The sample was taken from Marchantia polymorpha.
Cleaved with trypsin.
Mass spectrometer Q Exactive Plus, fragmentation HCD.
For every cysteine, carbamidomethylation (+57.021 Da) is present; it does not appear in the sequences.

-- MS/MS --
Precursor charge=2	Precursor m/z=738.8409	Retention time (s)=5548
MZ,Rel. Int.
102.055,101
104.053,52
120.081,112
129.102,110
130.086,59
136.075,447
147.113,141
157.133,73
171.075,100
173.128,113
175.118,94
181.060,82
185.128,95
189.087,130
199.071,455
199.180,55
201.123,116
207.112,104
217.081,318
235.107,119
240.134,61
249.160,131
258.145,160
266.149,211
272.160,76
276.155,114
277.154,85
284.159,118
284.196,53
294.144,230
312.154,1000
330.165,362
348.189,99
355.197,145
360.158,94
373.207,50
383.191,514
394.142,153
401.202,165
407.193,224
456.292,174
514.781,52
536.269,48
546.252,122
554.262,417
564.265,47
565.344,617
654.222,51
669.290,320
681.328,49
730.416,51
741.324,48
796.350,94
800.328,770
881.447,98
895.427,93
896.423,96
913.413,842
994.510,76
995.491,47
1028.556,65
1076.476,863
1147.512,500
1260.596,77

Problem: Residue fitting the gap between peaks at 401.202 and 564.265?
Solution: The separation is 163.063, consistent with tyrosine (Y) at residue mass 163.063.

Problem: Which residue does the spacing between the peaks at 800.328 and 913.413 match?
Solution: The gap comes to 113.085. The residue that fits is leucine or isoleucine (L/I), residue mass 113.084.

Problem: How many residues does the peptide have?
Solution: Length: 12 residues.

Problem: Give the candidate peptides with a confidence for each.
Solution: ESLAYIMDFMEK - 99%

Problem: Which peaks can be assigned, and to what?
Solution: 312.154 [b3-H2O] | 1076.476 [y8] | 913.413 [y7] | 800.328 [y6] | 383.191 [b4-H2O] | 1147.512 [y9] | 199.071 [b2-H2O] | 136.075 [imm. Y] | 554.262 [y4] | 330.165 [b3] | 669.290 [y5] | 217.081 [b2] | 407.193 [y3] | 401.202 [b4] | 258.145 [y2-H2O] | 394.142 [MDF internal] | 147.113 [y1] | 249.160 [YI-CO internal] | 189.087 [a2] | 546.252 [b5-H2O] | 235.107 [AY internal] | 201.123 [SL internal] | 276.155 [y2] | 173.128 [SL-CO internal] | 120.081 [imm. F] | 129.102 [y1-H2O] | 207.112 [AY-CO internal] | 102.055 [a1] | 348.189 [LAY internal] | 185.128 [LA internal] | 360.158 [IMD internal] | 277.154 [YI internal] | 1260.596 [y10] | 272.160 [SLA internal] | 157.133 [LA-CO internal] | 130.086 [y1-NH3] | 104.053 [imm. M] | 373.207 [a4] | 536.269 [a5] | 564.265 [b5]